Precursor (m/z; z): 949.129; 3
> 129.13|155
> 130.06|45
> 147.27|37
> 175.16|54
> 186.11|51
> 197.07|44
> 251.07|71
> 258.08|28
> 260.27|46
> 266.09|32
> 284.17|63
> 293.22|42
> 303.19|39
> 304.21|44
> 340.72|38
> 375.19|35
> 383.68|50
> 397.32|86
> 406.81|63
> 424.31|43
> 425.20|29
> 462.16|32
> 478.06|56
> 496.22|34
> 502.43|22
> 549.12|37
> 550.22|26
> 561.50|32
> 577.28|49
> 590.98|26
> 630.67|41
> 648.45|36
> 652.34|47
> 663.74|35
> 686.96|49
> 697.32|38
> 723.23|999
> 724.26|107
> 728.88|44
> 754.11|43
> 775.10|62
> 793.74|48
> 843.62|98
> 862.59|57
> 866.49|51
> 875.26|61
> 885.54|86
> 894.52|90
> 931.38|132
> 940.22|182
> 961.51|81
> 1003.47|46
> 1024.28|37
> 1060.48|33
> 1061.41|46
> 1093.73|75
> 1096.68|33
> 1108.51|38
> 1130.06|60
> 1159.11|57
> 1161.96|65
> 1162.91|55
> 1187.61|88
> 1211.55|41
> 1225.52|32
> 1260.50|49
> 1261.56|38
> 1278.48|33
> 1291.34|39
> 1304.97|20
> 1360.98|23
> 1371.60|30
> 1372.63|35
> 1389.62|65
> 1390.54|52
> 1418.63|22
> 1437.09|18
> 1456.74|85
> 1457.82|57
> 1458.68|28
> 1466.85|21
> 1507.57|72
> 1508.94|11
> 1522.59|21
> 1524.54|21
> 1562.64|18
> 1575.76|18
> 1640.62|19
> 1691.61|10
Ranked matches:
- SSSYVHGGLDSNGKPVEAVYGQTDIHK 99%
Modified residues: none
Formula: C123H189N35O43
Species: Xenopus laevis
Precursor neutral mass: 2844.365 Da
Fragment ions: [(129.13, "y1-H2O+"), (175.16, "b2+"), (284.17, "y2+"), (397.32, "y3+"), (723.23, "y21-H2O+++ or y6-H2O+"), (728.88, "y13++"), (894.52, "b26-H2O+++"), (961.51, "y8+"), (1003.47, "b10+"), (1060.48, "y9+"), (1187.61, "b12-NH3+"), (1371.60, "b14-H2O+"), (1372.63, "b14-NH3+"), (1389.62, "b14+"), (1390.54, "b14+ isotope"), (1456.74, "y13+"), (1457.82, "y13+ isotope")]

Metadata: The sample under study is from Xenopus laevis. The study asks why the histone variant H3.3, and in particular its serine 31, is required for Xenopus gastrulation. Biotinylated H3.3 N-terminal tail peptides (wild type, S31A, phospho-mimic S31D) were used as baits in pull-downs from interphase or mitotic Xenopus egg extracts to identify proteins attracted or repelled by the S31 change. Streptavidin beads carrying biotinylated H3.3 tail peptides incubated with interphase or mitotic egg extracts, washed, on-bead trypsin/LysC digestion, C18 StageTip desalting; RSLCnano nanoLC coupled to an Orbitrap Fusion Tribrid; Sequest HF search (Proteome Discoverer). Conditions of this sample: material: egg extract; extract: biotinylated H3.3 N-terminal tail peptide pull-down, streptavidin beads. Cleavage enzyme: trypsin. Peptide fragmentation: HCD. The fragment scans are low resolution (about ±0.5 m/z).